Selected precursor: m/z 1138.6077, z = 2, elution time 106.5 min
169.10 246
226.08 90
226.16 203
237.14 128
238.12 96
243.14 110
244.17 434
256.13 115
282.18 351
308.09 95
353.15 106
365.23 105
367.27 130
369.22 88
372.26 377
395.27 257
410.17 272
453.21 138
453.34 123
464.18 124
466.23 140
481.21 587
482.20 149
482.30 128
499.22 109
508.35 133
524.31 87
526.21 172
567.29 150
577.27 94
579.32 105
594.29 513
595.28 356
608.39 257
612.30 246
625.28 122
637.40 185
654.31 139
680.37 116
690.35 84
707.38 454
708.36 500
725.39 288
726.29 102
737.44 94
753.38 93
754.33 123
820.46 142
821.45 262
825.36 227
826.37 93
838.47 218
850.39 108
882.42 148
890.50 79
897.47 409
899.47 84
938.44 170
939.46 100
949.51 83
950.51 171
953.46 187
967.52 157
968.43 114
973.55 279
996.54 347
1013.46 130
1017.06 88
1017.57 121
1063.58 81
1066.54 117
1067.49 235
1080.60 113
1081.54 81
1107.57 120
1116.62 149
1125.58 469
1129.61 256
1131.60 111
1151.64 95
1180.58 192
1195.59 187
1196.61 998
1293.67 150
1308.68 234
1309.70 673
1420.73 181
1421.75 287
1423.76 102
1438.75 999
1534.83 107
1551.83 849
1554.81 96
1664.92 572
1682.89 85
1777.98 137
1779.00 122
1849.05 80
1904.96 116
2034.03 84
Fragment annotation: y12 (1438.75), y10 (1196.61), y13 (1551.83), y11 (1309.70), b5-H2O (481.21), y14 (1664.92), b6-H2O (594.29), b7-NH3 (708.36), y9 (1125.58), b7-H2O (707.38), y2 (244.17), y7 (897.47), y3 (372.26), b6-NH3 (595.28), int PAL (282.18), y8 (996.54), b7 (725.39), y17^2+ (973.55), b4-H2O (410.17), b8-NH3 (821.45), y5 (608.39), int PALL (395.27), parent-H2O^2+ (1129.61), b6 (612.30), int PA (169.10), b8 (838.47), y2-H2O (226.16), int PALLLE (637.40), y12-H2O (1420.73), int VC[Carbamidomethyl]EH (526.21), b9 (967.52), b5-NH3 (482.20), b8-H2O (820.46), int PALLL (508.35), int HV (237.14), y18^2+ M+1 (1017.57), y9-H2O (1107.57), b17 (1904.96), int SPA (256.13), b10 (1080.60), int LE (243.14), b5 (499.22), int HVK (365.23), int SPA-H2O (238.12), b11 (1151.64), y6 (737.44), b2-H2O (226.08), int SPAL (369.22), y18^2+ (1017.06), b9-H2O (949.51), b10-NH3 (1063.58), y16 (1849.05)
Ranked matches:
  ENSPALLLELAEVC[Carbamidomethyl]EHVKPK [0.75]
  another sequence or form [0.25]
Measured neutral mass: 2275.201 Da

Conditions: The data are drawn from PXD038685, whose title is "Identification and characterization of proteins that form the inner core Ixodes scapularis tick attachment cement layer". Species listed for the study: Ixodes scapularis and Oryctolagus cuniculus. The sample: extract: urea protein extract, trypsin digest. Protease for the digest: trypsin. Recorded on Q Exactive HF.